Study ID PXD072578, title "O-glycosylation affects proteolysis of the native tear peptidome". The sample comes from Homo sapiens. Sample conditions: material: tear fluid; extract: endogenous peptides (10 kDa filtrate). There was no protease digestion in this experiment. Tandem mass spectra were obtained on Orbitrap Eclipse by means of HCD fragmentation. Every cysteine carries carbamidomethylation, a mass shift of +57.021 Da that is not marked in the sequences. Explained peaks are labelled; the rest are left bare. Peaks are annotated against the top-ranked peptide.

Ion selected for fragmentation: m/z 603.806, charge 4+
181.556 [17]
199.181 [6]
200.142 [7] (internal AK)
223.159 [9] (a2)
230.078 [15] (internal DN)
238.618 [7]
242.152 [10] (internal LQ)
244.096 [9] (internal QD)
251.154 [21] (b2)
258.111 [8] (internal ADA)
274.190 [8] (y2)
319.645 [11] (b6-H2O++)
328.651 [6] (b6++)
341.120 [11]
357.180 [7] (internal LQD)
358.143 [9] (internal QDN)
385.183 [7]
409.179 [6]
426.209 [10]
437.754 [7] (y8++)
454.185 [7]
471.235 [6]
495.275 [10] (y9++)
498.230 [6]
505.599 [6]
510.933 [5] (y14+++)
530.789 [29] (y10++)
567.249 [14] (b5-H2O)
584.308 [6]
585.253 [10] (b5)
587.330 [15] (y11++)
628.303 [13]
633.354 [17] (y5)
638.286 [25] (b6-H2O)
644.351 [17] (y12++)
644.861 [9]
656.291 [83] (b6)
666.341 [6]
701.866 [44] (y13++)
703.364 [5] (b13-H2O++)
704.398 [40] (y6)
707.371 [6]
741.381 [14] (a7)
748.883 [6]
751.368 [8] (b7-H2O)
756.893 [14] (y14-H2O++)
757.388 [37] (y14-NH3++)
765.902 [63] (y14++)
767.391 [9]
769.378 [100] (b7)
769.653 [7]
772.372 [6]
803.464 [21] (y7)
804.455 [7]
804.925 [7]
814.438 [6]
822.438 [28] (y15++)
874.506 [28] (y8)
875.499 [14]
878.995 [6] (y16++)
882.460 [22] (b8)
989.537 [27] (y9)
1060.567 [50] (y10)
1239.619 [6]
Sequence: HLSCSALLQDNIADAVACAKRV
Conf.: 0.99
PTMs: only the fixed ones; Explained intensity: 82%; Bonds covered: 15 of 21; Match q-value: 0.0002; Protein match: Lysozyme C (LYZ, P61626); Organism: Homo sapiens; Neutral mass: 2411.195 Da; Order not shown by the fragments: H1-L2, S3-S5, C18-K20, R21-V22